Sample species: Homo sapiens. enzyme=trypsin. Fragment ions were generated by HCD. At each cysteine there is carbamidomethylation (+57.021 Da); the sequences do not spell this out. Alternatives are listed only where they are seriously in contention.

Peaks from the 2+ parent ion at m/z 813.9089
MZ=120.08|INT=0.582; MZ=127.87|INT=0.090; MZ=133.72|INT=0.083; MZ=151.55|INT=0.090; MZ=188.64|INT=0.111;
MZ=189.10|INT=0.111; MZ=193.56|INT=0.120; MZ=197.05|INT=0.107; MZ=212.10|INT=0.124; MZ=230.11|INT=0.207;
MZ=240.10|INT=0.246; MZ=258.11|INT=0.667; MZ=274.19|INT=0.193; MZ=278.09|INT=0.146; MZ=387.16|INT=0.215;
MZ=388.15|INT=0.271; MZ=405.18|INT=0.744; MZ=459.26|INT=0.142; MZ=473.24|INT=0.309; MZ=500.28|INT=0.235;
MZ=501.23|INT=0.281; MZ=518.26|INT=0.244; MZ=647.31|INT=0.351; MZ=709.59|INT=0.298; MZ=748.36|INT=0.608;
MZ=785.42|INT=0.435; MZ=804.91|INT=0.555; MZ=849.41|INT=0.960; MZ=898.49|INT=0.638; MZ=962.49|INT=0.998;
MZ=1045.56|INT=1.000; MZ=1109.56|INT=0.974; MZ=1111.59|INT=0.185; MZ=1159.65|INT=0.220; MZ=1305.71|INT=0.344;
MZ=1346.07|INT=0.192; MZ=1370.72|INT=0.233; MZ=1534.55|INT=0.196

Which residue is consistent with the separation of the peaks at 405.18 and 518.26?
Subtraction gives 113.08, which matches the residue mass of leucine or isoleucine (L/I) (113.08).

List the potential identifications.
QEFLFLTTM[+15.9949]PEVR (99%)

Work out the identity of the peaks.
120.08: immonium F, 230.11: a2, 240.10: b2-H2O, 258.11: b2, 274.19: y2, 387.16: b3-H2O, 388.15: b3-NH3, 405.18: b3, 473.24: y8-NH3 2+, 500.28: y4, 501.23: b4-NH3, 518.26: b4, 647.31: y5, 748.36: y6, 804.91: precursor-H2O 2+, 849.41: y7, 898.49: y8-CH4SO, 962.49: y8, 1045.56: y9-CH4SO, 1109.56: y9, 1305.71: y11-CH4SO

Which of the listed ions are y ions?
y2, y4, y5, y6, y7, y8 and y9.

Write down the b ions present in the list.
b2, b3 and b4.

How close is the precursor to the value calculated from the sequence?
-5.6 ppm, based on a calculated m/z of 813.9134.

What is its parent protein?
Carbohydrate sulfotransferase 10 (CHST10, O43529), residues 39 to 51.